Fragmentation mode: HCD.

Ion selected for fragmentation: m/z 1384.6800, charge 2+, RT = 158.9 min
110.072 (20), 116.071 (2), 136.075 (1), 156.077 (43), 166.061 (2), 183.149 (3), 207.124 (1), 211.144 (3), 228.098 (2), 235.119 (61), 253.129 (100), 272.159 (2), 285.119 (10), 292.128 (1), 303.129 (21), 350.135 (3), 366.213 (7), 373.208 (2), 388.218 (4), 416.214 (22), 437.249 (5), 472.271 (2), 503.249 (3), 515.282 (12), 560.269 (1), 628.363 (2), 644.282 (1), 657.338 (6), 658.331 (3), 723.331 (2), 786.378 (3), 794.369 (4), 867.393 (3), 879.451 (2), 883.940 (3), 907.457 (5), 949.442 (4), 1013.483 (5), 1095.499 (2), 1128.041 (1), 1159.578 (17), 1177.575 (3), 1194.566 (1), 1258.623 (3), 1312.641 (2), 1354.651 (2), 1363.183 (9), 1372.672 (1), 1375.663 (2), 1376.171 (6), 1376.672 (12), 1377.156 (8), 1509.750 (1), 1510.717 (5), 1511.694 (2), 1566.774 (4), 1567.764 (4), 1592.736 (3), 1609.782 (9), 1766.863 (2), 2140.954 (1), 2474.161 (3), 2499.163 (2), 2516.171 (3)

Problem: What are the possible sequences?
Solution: [+43.0058]-TTGIVLDSGDGVTHNVPIYEGYALPH
ID confidence: near certain

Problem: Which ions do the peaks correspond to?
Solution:
156.077,y1+
253.129,y2+
366.213,y3+
437.249,y4+
657.338,y6+
786.378,y7+
949.442,y8+
1159.578,y10+
1372.672,y12+
1509.750,y13+
1766.863,y16+
883.940,y16++
1013.483,y19++
1312.641,y25++
303.129,b3+
416.214,b4+
515.282,b5+
628.363,b6+
1510.717,b15+
1609.782,b16+
235.119,y2-H2O+
228.098,b2-H2O+
285.119,b3-H2O+
1592.736,b16-NH3+
388.218,a4+
1375.663,prec-H2O++
1376.171,prec-NH3++
183.149,int(PI-CO)
211.144,int(PI)
272.159,int(TGI)
292.128,int(GYA)
350.135,int(YEG)
503.249,int(PIYE)
560.269,int(PIYEG)
723.331,int(PIYEGY)
110.072,imm(H)
136.075,imm(Y)
1376.672,prec-NH3++ isotope

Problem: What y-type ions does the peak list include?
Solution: y1, y2, y3, y4, y6, y7, y8, y10, y12, y13, y16, y19 and y25.